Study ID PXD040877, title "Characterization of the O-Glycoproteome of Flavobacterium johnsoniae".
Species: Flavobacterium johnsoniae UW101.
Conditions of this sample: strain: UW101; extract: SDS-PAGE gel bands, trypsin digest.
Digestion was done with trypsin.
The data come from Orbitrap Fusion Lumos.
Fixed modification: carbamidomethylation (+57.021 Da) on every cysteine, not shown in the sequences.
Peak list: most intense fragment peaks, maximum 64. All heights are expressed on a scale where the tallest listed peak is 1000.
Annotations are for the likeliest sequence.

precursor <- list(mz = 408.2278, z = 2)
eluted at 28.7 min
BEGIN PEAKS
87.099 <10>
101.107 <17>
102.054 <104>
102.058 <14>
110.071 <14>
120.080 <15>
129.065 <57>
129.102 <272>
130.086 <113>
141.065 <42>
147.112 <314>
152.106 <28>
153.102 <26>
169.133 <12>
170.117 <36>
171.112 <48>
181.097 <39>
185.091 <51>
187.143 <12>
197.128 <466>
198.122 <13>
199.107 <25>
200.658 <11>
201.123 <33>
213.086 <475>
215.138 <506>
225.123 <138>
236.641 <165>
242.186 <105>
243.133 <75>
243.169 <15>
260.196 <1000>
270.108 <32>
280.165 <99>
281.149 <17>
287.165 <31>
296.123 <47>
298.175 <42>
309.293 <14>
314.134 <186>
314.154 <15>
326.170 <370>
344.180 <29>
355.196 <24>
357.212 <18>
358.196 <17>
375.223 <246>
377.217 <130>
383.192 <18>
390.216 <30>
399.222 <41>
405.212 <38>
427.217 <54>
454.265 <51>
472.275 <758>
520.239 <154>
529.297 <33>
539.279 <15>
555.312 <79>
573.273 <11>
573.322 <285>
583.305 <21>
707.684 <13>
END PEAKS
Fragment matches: 147.112: y1, 260.196: y2, 375.223: y3, 472.275: y4, 236.641: y4++, 573.322: y5, 287.165: y5++, 243.133: b2, 344.180: b3, 129.102: y1-H2O, 130.086: y1-NH3, 242.186: y2-H2O, 243.169: y2-NH3, 357.212: y3-H2O, 358.196: y3-NH3, 454.265: y4-H2O, 555.312: y5-H2O, 225.123: b2-H2O, 326.170: b3-H2O, 102.054: a1, 215.138: a2, 399.222: p-H2O++, 171.112: internal TP-CO, 181.097: internal TP-H2O, 185.091: internal PD-CO, 199.107: internal TP, 213.086: internal PD, 296.123: internal TPD-H2O, 314.134: internal TPD, 427.217: internal LTPD, 101.107: imm K
Best hit: ELTPDLK
Reliability: almost certain, 99%
Monoisotopic mass: 814.4436 Da
Precursor mass error: -3.2 ppm
Intensity explained: 79%
Cleavages seen: 5 of 6
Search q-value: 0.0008
Neutral mass: 814.441 Da
Residues whose order the peaks leave open: E1-L2